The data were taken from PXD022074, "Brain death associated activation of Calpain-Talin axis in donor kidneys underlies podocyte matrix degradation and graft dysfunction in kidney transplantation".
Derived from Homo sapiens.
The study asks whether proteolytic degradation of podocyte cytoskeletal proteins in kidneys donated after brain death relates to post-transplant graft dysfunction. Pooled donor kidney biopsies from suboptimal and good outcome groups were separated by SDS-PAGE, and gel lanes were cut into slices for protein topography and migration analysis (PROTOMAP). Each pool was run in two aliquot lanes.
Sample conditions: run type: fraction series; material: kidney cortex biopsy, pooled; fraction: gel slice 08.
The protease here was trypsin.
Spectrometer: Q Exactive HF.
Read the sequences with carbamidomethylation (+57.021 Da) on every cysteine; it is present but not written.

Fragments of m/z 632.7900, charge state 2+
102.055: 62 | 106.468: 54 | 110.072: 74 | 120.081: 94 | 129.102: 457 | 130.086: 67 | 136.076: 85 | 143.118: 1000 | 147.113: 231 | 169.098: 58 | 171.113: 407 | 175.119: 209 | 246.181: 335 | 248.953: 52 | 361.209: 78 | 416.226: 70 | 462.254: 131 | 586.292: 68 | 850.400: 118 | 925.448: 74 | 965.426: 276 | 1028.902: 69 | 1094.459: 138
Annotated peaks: 147.113 is y1 | 246.181 is y2 | 361.209 is y3 | 462.254 is y4 | 850.400 is y7 | 965.426 is y8 | 1094.459 is y9 | 171.113 is b2 | 129.102 is y1-18 | 130.086 is y1-17 | 143.118 is a2 | 102.055 is Imm-E
Leading candidate: GLEDECVTDVK
Confidence in the match: secure
Backbone bonds with an ion: 7 of 10
Protein: Exocyst complex component 3-like protein 2 (EXOC3L2, Q2M3D2)
Location: 413-423
Taxon: Homo sapiens
Neutral mass: 1263.565 Da